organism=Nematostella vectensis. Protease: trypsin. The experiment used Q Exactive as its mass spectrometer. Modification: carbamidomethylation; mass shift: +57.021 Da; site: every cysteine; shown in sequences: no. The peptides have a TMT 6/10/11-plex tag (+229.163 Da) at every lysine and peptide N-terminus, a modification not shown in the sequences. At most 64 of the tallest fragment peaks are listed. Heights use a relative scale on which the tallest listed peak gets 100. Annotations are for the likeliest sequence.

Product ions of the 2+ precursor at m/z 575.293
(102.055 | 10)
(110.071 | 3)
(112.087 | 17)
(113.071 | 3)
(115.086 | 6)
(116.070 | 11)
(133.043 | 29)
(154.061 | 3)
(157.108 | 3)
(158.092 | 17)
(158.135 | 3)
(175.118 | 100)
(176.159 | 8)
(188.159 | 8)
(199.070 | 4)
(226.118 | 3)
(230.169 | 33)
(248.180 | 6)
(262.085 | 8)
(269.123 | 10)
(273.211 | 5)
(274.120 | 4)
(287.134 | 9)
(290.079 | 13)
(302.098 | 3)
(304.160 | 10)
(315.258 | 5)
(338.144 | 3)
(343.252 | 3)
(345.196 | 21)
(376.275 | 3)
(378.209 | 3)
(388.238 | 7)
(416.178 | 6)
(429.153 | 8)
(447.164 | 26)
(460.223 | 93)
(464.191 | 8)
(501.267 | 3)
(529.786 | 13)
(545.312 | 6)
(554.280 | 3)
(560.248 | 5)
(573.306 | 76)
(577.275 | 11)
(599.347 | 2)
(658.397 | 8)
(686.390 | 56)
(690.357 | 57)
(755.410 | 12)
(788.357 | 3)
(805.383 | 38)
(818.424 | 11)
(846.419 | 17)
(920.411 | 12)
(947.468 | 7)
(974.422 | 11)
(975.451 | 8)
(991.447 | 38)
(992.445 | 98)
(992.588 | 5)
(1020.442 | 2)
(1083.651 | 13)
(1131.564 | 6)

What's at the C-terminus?
Arginine, symbol R.

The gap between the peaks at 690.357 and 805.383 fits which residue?
Peak-to-peak difference 115.026; matches aspartate (D), residue mass 115.027.

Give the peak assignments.
175.118 [y1+ +R], 304.160 [y2+ +E], 464.191 [y3+ +C], 577.275 [y4+ +I], 690.357 [y5+ +I], 805.383 [y6+ +D], 345.196 [b1+ +D], 460.223 [b2+ +D], 573.306 [b3+ +I], 686.390 [b4+ +I], 846.419 [b5+ +C], 157.108 [y1-H2O+], 158.092 [y1-NH3+], 287.134 [y2-NH3+], 447.164 [y3-NH3+], 560.248 [y4-NH3+], 788.357 [y6-NH3+], 545.312 [a3+], 658.397 [a4+], 818.424 [a5+], 262.085 [int CE-CO], 274.120 [int IC], 290.079 [int CE], 102.055 [imm(E)], 112.087 [imm(R-NH3)], 133.043 [imm(C(cam))], 230.169 [cleaved tag]

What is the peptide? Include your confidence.
DDIICER
Match confidence: very high
Not ruled out: -

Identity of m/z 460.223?
m/z 460.223: b2+, the first 2 residues (DD), charge 1+.

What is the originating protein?
FERM domain-containing protein (NEMVEDRAFT_v1g21807, A7SJJ3), residues 85 to 91.

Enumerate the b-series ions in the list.
b1, b2, b3, b4 and b5.

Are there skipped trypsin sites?
Count: 0.